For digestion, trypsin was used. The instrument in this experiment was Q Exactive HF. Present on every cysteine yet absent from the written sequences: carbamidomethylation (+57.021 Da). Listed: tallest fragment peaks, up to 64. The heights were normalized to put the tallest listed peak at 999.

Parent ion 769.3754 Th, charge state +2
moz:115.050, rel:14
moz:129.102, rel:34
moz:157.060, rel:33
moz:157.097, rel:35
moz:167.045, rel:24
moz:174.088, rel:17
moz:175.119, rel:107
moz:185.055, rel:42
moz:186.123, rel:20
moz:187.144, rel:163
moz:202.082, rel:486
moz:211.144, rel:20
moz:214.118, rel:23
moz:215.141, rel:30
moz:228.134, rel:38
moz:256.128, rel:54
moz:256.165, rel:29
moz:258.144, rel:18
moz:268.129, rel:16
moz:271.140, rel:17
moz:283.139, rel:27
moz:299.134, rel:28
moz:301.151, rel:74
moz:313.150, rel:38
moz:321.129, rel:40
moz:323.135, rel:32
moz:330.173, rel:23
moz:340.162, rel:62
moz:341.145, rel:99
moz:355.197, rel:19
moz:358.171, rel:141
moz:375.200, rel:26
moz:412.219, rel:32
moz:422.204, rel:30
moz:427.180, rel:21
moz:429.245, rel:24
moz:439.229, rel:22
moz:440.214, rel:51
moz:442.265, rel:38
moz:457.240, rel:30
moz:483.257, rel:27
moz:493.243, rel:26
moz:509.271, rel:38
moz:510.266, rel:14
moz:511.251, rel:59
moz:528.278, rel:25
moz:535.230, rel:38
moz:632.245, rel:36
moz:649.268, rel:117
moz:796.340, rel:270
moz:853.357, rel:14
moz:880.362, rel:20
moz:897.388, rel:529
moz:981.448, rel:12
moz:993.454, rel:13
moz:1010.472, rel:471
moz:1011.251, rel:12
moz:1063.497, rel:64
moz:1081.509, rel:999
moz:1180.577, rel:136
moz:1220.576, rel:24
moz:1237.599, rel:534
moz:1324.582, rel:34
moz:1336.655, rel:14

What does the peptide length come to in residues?
The peptide is 14 residues long.

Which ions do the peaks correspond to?
175.12 y_1 +R, 375.20 y_3 +AE, 535.23 y_4 +C, 649.27 y_5 +N, 796.34 y_6 +F, 897.39 y_7 +T, 1010.47 y_8 +L, 1081.51 y_9 +A, 1180.58 y_10 +V, 1237.60 y_11 +G, 202.08 b_2 +SN, 301.15 b_3 +V, 358.17 b_4 +G, 457.24 b_5 +V, 528.28 b_6 +A, 632.25 y_5-NH3, 880.36 y_7-NH3, 993.45 y_8-NH3, 1063.50 y_9-H2O, 1220.58 y_11-NH3, 185.06 b_2-NH3, 283.14 b_3-H2O, 340.16 b_4-H2O, 341.15 b_4-NH3, 439.23 b_5-H2O, 440.21 b_5-NH3, 510.27 b_6-H2O, 511.25 b_6-NH3, 174.09 a_2, 429.25 a_5, 129.10 int VG-CO, 157.10 int VG, 186.12 int NV-CO, 187.14 int LT-CO, 214.12 int NV, 215.14 int LT, 228.13 int GVA, 256.17 int VGV, 271.14 int NVG

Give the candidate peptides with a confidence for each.
* SNVGVALTFNCAER, near certain, 99%

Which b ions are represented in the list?
b2, b3, b4, b5 and b6.

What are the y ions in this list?
y1, y3, y4, y5, y6, y7, y8, y9, y10 and y11.

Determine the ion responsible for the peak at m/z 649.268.
The ion at m/z 649.268 is y_5, corresponding to the last 5 residues (NCAER), charge 1+.